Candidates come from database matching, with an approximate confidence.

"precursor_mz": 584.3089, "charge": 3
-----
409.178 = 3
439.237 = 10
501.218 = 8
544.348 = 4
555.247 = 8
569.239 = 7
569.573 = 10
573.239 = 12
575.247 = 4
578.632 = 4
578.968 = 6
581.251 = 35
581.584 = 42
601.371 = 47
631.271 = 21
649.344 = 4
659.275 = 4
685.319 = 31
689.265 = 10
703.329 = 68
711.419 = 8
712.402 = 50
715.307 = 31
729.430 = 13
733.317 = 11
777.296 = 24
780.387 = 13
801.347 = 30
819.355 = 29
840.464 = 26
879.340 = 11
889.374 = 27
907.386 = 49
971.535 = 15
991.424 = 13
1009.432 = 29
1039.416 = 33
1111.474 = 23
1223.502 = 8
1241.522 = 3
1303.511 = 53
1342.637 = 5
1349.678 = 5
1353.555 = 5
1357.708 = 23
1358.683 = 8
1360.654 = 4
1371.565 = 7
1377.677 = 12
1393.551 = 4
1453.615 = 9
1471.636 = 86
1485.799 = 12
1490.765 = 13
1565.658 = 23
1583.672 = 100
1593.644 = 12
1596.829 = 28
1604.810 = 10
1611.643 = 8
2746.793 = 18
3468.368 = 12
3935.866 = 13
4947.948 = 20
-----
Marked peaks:
712.402	y7-NH3
601.371	y6
1596.829	y15-NH3
840.464	y8-NH3
1357.708	y13
971.535	y9
1490.765	b14
729.430	y7
780.387	b7
1377.677	b13
1485.799	y14
1604.810	b15
501.218	int. PSAMN
578.968	precursor-NH3(3+) iso1
1349.678	a13
544.348	y5
1360.654	b13-NH3
649.344	b6
578.632	precursor-NH3(3+)
Hits:
1. HQKPSAMNQQGGIINK (99%)
Molecular formula: C73H123N25O23S; Monoisotopic mass: 1749.8944 Da; Precursor mass error: +6.0 ppm; Matched intensity: 23%; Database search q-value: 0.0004; Protein: Large ribosomal subunit protein uL24 (rplX, Q18CG6); Position in protein: 44-59; Protein's organism: Clostridioides difficile; Observed mass: 1749.905 Da

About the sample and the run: The sample comes from Clostridioides difficile 630. Sample details: strain: 630; method: 15N metabolic labelling; ZIC-HILIC fractionation; nanoLC FT-ICR MS/MS. Enzyme used for proteolysis: trypsin.